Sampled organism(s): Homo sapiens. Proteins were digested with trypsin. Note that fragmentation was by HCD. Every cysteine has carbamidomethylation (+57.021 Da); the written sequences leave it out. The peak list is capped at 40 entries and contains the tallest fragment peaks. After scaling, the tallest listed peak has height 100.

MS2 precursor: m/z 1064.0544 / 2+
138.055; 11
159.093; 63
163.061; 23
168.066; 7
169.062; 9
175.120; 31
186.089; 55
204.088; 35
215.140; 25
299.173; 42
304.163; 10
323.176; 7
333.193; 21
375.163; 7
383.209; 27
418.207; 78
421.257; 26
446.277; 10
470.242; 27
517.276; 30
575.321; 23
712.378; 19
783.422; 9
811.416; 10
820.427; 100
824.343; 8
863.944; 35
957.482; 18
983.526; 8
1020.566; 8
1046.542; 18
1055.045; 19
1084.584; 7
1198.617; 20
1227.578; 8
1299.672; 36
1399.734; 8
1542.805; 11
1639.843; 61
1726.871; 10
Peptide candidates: {"LTWSPGSVTNTSLAHELWK": 0.99}
PTMs: none
Theoretical neutral mass: 2126.0797 Da
Mass error: +6.9 ppm
Precursor neutral mass: 2126.094 Da
Residues the ladder does not order: L1-T2, G6-V8, S12-L13, W18-K19
Fragment matches: 820.43 y15²⁺, 159.09 imm. W, 1639.84 y15, 1299.67 y11, 863.94 y16²⁺, 470.24 b4-H2O, 383.21 b3-H2O, 215.14 b2, 575.32 y4, 333.19 y2, 1198.62 y10, 712.38 y5, 1055.05 prec-H2O²⁺, 1542.81 y14, 811.42 y15-H2O²⁺, 1726.87 y16, 446.28 y3, 783.42 y6, 983.53 y8, 1084.58 y9